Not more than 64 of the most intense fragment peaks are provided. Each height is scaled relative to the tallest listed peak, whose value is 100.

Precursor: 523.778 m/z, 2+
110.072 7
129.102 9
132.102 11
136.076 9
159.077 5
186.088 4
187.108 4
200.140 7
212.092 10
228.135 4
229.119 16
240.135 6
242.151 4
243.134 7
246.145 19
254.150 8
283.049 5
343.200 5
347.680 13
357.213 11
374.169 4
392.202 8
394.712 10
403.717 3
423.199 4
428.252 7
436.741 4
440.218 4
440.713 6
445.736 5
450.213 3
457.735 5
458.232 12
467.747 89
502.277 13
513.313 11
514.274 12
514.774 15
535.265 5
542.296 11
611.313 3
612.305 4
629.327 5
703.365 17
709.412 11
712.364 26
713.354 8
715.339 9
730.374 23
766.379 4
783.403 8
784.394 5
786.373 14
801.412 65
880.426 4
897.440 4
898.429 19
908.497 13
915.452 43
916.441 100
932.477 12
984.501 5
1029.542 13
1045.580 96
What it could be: {"KEVANSTANL": "99%"}
PTMs: none
Calculated monoisotopic mass: 1045.5404 Da
Matched intensity: 37%
Bonds covered: 7 of 9
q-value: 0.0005
Residues whose order the peaks leave open: K1-V3
Matched peaks: 132.102 [y1], 228.135 [y2-H2O], 229.119 [y2-NH3], 240.135 [b2-H2O], 246.145 [y2], 357.213 [b3], 374.169 [int. ANST], 392.202 [b8-H2O^2+], 428.252 [b4], 458.232 [b9^2+], 514.774 [precursor-H2O^2+], 542.296 [b5], 611.313 [b6-H2O], 612.305 [b6-NH3], 629.327 [b6], 712.364 [b7-H2O], 713.354 [b7-NH3], 730.374 [b7], 783.403 [b8-H2O], 801.412 [b8], 897.440 [b9-H2O], 898.429 [b9-NH3], 915.452 [b9]

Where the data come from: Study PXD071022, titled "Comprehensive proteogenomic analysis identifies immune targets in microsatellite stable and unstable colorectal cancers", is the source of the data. The sample was sourced from Homo sapiens. Conditions of this sample: material: primary tumor tissue (colon); clinical group: colorectal adenocarcinoma; extract: HLA class I peptides (W6/32 immunoprecipitation). No enzymatic digestion preceded the measurement of these peptides. Spectrometer: Orbitrap Ascend.